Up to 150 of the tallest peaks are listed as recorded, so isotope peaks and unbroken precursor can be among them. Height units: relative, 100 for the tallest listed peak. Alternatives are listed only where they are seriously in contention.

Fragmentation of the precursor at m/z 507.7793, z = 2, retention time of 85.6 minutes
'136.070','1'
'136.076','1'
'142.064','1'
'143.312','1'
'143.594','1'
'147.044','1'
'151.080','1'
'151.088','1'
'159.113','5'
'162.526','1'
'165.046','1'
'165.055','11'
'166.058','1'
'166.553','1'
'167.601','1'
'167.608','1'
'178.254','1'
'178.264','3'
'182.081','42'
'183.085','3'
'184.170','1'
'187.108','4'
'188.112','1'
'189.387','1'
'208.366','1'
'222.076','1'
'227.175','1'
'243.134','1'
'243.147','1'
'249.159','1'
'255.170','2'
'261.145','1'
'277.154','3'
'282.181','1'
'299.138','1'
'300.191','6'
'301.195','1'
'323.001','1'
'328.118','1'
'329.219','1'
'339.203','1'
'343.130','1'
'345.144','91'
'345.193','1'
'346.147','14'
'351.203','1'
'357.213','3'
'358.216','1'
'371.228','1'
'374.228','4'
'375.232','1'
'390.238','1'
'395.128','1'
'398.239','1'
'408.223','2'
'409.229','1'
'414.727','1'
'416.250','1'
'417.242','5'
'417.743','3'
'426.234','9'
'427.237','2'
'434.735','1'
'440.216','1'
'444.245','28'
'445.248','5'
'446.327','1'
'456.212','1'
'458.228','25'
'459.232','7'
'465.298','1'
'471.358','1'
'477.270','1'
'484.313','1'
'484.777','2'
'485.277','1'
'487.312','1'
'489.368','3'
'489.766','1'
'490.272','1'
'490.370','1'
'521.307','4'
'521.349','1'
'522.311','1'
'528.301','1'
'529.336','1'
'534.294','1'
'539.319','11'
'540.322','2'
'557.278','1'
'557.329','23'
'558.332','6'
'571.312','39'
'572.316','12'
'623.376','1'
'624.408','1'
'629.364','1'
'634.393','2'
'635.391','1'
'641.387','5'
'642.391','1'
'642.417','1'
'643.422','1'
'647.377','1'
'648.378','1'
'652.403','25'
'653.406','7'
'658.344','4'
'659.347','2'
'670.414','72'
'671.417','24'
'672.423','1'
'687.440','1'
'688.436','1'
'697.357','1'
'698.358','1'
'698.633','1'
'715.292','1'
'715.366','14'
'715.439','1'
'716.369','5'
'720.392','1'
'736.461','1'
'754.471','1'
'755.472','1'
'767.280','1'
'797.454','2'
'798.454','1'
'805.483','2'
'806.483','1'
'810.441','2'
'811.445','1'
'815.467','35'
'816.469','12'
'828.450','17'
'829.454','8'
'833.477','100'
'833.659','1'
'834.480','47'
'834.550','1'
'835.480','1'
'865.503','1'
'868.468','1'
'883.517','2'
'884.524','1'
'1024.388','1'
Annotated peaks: 136.076 immonium Y, 159.113 a2, 182.081 y1, 183.085 y1 iso1, 187.108 b2, 188.112 b2 iso1, 227.175 internal LL, 249.159 internal LY-CO, 277.154 internal LY, 282.181 b3-H2O, 300.191 b3, 301.195 b3 iso1, 329.219 a4, 339.203 b4-H2O, 345.144 y2, 346.147 y2 iso1, 357.213 b4, 358.216 b4 iso1, 371.228 internal LGSL, 390.238 internal LLY, 416.250 a5, 426.234 b5-H2O, 427.237 b5-H2O iso1, 440.216 y3-H2O, 444.245 b5, 445.248 b5 iso1, 458.228 y3, 459.232 y3 iso1, 477.270 internal SLLY, 529.336 a6, 539.319 b6-H2O, 540.322 b6-H2O iso1, 557.329 b6, 558.332 b6 iso1, 571.312 y4, 572.316 y4 iso1, 642.417 a7, 643.422 a7 iso1, 652.403 b7-H2O, 653.406 b7-H2O iso1, 658.344 y5, 659.347 y5 iso1, 670.414 b7, 671.417 b7 iso1, 672.423 b7 iso2, 697.357 y6-H2O, 698.358 y6-H2O iso1, 715.366 y6, 716.369 y6 iso1, 805.483 a8, 806.483 a8 iso1, 810.441 y7-H2O, 811.445 y7-H2O iso1, 815.467 b8-H2O, 816.469 b8-H2O iso1, 828.450 y7, 829.454 y7 iso1, 833.477 b8, 834.480 b8 iso1, 835.480 b8 iso2
Possible peptides:
1) SVLGSLLYY - very strong, 99%
Elemental formula: C49H75N9O14
Theoretical neutral mass: 1013.5433 Da
Share of listed intensity explained: 90%
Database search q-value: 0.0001
Protein match: Small integral membrane protein 26 (SMIM26, A0A096LP01)
Neutral mass: 1013.544 Da
Residues the ladder does not order: S1-V2

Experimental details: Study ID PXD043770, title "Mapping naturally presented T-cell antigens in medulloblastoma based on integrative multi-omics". The specimen is from Homo sapiens. Experimental condition: material: brain tumor tissue; clinical group: medulloblastoma; extract: HLA class I immunoprecipitation (W6/32). Proteolytic digestion was not part of the sample preparation. MS2 spectra: CID, acquired on Orbitrap Fusion Lumos.